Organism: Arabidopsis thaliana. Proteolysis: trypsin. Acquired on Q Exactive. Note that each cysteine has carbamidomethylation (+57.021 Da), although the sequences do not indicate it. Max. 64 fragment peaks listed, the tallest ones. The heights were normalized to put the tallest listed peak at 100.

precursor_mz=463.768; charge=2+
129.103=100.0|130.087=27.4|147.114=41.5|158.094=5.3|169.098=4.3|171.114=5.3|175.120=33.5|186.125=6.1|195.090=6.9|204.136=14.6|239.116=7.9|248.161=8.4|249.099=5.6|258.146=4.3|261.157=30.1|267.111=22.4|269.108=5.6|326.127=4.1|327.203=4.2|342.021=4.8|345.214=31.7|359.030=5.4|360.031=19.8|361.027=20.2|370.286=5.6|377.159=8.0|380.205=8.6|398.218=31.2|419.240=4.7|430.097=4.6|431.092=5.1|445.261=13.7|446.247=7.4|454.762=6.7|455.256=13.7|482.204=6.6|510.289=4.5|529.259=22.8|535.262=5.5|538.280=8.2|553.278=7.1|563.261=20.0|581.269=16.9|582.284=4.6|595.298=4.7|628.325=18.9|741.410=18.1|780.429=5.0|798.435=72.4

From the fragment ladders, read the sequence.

The 2+ precursor ion, m/z 463.768, has neutral mass 925.521 Da.

Reading the y ions from the C-terminus, with water plus a proton (19.018) as the start:
y1 147.114: +128.096 = K
y2 204.136: +57.022 = G
y3 261.157: +57.021 = G
y4 398.218: +137.061 = H
y5 529.259: +131.041 = M
y6 628.325: +99.066 = V
y7 741.410: +113.085 = L/I
y8 798.435: +57.025 = G
From the last y ion to the whole peptide (MH+): 128.09 = K

b fragments, read from the N-terminus, starting with one proton (1.007):
b2 186.125: +185.118 = possibly G + K
b? 780.429: +594.304 = a gap that this step does not resolve
The last b ion falls 128.09 short of MH+ minus water, which corresponds to K

The peptide assignment is KGLVMHGGK, for which the calculated mass is 925.517 Da. Telling L from I takes more than these masses.

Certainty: firm
Peak identities: 129.10 -> y1-H2O, 130.09 -> y1-NH3, 147.11 -> y1, 169.10 -> b2-NH3, 171.11 -> GL internal, 186.13 -> b2, 195.09 -> HG internal, 204.14 -> y2, 261.16 -> y3, 269.11 -> MH internal, 380.21 -> y4-H2O, 398.22 -> y4, 454.76 -> p-H2O 2+, 455.26 -> p-NH3 2+, 529.26 -> y5, 628.33 -> y6, 741.41 -> y7, 780.43 -> b8, 798.44 -> y8